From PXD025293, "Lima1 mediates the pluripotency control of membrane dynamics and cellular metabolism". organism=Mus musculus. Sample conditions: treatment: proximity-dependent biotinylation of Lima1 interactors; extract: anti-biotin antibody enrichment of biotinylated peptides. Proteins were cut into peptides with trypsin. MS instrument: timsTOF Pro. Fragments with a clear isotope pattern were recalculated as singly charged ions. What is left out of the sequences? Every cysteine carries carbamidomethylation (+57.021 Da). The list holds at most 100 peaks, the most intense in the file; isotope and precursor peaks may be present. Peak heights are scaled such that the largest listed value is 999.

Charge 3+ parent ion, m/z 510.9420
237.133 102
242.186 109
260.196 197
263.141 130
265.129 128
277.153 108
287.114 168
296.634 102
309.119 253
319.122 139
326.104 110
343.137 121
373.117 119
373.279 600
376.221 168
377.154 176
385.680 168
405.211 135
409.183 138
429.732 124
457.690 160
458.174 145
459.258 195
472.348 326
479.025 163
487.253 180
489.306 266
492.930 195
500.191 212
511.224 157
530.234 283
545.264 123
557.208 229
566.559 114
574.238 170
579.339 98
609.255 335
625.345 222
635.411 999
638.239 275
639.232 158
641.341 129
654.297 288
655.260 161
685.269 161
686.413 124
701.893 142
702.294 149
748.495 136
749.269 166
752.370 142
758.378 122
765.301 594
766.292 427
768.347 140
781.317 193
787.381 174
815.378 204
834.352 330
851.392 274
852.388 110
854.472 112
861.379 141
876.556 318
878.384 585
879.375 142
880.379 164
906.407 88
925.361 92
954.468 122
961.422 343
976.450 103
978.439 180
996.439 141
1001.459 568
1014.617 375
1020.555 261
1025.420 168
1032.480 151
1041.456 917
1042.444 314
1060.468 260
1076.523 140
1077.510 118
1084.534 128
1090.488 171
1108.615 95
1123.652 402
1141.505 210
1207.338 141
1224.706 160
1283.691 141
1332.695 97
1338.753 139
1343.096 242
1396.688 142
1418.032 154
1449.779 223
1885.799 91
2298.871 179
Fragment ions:
260.20 y(2)+ +LK
373.28 y(3)+ +I
472.35 y(4)+ +V
635.41 y(5)+ +Y
748.50 y(6)+ +L
876.56 y(7)+ +Q
655.26 b(5)+
530.23 b(8)++ +QLY
242.19 y(2)-H2O+
1224.71 y(10)-CH4SO+
1338.75 y(11)-CH4SO+
373.12 b(3)-NH3+
500.19 b(4)-H2O+
638.24 b(5)-NH3+
765.30 b(6)-H2O+
766.29 b(6)-NH3+
878.38 b(7)-H2O+
879.38 b(7)-NH3+
1041.46 b(8)-H2O+
1042.44 b(8)-NH3+
1141.51 b(9)-NH3+
376.22 int. LYV
405.21 int. QLY
489.31 int. LYVI
Sequence: QNM(ox)QHQLYVILK, probability 99%
Mods: oxidation on M3; Formula: C68H111N19O19S; Error: +1.1 ppm; Species: Mus musculus; Observed mass: 1529.804 Da; Order not shown by the fragments: Q1-H5, L11-K12